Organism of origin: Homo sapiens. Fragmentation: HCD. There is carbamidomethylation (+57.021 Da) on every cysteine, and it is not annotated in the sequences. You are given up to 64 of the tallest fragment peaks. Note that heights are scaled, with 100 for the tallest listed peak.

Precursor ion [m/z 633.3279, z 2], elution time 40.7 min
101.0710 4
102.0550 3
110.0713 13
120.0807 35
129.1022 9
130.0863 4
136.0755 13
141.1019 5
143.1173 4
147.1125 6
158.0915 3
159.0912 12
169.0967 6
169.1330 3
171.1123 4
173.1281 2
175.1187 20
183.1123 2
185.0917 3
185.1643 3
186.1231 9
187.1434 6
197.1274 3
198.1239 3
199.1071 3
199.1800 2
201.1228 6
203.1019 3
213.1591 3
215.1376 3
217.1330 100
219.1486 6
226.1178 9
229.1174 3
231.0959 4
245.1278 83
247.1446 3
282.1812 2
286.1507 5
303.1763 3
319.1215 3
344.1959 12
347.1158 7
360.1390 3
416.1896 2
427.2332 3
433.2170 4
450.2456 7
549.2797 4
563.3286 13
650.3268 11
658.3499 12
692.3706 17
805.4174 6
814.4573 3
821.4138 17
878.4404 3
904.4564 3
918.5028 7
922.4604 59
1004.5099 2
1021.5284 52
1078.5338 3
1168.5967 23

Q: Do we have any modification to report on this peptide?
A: No, there is none to report.

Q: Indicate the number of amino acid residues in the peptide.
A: Its length is 10 residues.

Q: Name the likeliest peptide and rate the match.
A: PFVTEELFQR
Estimated probability: 99%
Close rivals: nothing close

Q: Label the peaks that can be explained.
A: 217.13 a2 | 245.13 b2 | 922.46 y7 | 1021.53 y8 | 120.08 immonium F | 1168.60 y9 | 175.12 y1 | 692.37 y5 | 821.41 y6 | 563.33 y4 | 344.20 b3 | 450.25 y3 | 219.15 internal-FV-CO | 201.12 internal-VT | 286.15 y2-NH3 | 433.22 y3-NH3 | 101.07 immonium Q | 231.10 internal-TE | 102.06 immonium E | 303.18 y2 | 360.14 internal-TEE | 158.09 y1-NH3 | 203.10 internal-TE-CO | 427.23 b4-H2O | 904.46 y7-H2O | 247.14 internal-FV | 173.13 internal-VT-CO | 1004.51 y8-NH3 | 183.11 internal-VT-H2O
Likely co-fragmented peptide: WCLFPTSTPR [z=2] - 347.12 b2 | 658.35 y6 | 805.42 y7 | 918.50 y8 | 1078.53 y9